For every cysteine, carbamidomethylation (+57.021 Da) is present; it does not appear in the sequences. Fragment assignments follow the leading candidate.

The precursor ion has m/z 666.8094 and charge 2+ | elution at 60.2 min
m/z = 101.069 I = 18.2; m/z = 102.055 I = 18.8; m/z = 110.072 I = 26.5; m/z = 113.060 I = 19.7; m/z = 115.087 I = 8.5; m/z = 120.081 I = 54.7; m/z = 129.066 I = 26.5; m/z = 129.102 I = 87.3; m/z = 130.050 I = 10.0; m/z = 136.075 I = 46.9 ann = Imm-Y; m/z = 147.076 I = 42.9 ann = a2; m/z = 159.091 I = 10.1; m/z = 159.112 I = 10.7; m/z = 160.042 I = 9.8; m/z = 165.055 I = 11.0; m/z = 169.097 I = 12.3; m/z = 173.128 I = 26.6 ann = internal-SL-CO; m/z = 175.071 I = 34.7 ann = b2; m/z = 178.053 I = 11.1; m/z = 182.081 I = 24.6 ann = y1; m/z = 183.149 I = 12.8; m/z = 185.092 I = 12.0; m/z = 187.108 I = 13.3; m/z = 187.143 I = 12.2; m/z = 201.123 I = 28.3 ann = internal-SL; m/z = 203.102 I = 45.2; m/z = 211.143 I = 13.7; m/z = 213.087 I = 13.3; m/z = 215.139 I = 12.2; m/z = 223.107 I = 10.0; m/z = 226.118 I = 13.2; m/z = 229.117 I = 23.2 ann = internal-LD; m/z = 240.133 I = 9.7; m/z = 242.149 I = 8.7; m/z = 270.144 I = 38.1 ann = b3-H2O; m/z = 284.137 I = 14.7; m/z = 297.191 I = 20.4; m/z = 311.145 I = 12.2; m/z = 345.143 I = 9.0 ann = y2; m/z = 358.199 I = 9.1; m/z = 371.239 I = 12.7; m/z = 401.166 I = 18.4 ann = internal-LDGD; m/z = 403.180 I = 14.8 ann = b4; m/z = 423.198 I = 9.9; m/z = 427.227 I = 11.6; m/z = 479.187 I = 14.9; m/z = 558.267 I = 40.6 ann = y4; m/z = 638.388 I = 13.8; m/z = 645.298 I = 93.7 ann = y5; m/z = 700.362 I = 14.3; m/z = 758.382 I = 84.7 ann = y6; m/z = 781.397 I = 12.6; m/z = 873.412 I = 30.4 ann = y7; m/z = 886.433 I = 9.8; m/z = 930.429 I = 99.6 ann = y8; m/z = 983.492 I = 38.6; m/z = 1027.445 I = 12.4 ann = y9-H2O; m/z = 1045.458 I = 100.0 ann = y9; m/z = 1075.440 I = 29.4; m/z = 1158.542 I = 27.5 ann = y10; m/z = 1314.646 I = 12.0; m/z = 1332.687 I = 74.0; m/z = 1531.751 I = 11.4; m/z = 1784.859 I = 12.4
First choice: SSLDGDLSGRYY
Match confidence: 99%
Chemical formula: C57H85N15O22
Calculated mass: 1331.5994 Da
Precursor error: +3.7 ppm
Matched intensity: 49%
Bonds covered: 9 of 11
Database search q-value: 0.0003
Protein's organism: Mus musculus
Measured neutral mass: 1331.604 Da

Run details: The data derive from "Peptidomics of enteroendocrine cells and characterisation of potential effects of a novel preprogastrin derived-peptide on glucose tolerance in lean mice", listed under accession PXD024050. Organism: Mus musculus. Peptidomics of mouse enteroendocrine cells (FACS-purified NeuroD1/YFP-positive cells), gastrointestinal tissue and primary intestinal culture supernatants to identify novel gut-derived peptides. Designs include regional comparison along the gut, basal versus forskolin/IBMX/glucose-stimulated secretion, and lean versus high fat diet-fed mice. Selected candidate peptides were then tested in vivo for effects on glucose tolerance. The samples were not digested with a protease. Mass spectrometer used: Q Exactive.